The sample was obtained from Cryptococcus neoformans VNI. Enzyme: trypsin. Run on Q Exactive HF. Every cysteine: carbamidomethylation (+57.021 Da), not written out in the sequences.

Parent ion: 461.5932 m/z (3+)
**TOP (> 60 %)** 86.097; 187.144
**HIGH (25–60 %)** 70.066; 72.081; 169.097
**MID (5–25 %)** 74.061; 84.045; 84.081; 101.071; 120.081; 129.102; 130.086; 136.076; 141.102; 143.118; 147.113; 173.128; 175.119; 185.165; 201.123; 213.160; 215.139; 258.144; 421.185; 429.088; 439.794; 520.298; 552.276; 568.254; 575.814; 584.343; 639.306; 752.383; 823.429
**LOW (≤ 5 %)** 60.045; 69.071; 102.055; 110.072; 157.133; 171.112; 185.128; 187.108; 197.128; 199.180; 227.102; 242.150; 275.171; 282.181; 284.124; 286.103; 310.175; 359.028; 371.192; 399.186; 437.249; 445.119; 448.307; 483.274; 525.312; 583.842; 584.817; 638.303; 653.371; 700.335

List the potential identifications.
1. TIESSIVQHLQK | 0.99

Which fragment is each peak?
60.045 = imm S | 72.081 = imm V | 74.061 = y1++ | 84.045 = imm E-H2O | 84.081 = imm K-NH3 | 86.097 = imm L/I | 101.071 = imm Q | 102.055 = imm E | 110.072 = imm H | 129.102 = y1-H2O | 130.086 = y1-NH3 | 147.113 = y1 | 173.128 = int(SI-CO) | 185.165 = int(IV-CO) | 187.144 = a2 | 197.128 = b2-H2O | 201.123 = int(SI) | 213.160 = int(IV) | 215.139 = b2 | 242.150 = int(LQ) | 258.144 = y2-NH3 | 275.171 = y2 | 520.298 = y9++ | 525.312 = y4 | 575.814 = y10-H2O++ | 584.817 = y10++ | 653.371 = y5